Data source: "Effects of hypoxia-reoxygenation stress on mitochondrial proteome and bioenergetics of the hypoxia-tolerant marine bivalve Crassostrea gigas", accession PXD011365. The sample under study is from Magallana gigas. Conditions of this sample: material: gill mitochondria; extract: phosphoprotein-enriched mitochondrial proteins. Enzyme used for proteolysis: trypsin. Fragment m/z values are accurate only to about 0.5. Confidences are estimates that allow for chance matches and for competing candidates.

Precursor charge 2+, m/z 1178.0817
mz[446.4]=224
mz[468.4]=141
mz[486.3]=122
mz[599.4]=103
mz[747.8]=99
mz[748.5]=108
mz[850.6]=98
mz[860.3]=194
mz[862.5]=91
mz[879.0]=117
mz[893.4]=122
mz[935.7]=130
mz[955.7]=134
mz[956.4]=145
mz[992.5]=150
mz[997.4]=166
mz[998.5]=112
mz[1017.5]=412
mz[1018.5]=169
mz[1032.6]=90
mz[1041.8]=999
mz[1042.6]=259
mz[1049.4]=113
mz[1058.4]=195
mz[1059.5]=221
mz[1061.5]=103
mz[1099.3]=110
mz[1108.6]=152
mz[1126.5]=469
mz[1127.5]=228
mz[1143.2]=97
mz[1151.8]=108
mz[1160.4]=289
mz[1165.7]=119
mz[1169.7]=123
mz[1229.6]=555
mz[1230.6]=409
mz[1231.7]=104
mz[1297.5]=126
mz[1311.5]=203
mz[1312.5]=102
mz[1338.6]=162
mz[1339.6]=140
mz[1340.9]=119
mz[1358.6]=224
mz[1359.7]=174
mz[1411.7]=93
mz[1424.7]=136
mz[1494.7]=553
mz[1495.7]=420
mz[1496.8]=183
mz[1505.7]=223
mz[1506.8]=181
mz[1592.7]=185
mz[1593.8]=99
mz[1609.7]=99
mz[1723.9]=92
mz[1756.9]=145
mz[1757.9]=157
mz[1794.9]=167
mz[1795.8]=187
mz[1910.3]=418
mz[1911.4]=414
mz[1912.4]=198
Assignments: {"y4": 446.4, "y8": 850.6, "y9 +F": 997.4, "y10 +E": 1126.5, "y12 +PD": 1338.6, "y13 +R": 1494.7, "y13^2": 747.8, "y14 +D": 1609.7, "y15 +F": 1756.9, "y15^2": 879.0, "y16^2 +I": 935.7, "y18^2 +VL": 1041.8, "b5": 486.3, "b6 +I": 599.4, "b9 +FDR": 1017.5, "b11 +PD": 1229.6, "b12 +E": 1358.6, "b13 +F": 1505.7, "b14 +S": 1592.7, "b15 +M": 1723.9, "b15^2": 862.5, "b16 +A": 1794.9, "b19^2 +DVL": 1061.5, "b5-H2O": 468.4, "y9 13C": 998.5, "b9 13C": 1018.5, "y10 13C": 1127.5, "b11 13C": 1230.6, "y12 13C": 1339.6, "b12 13C": 1359.7, "y13 13C": 1495.7, "b13 13C": 1506.8, "b14 13C": 1593.8, "y15 13C": 1757.9, "b16 13C": 1795.8}
Suggested sequence: SADVLIFDRPDEFSMADVLSK
Assignment confidence: 99%
Mass error: +1.0 ppm
Matched intensity: 62%
Bond coverage: 14 of 20
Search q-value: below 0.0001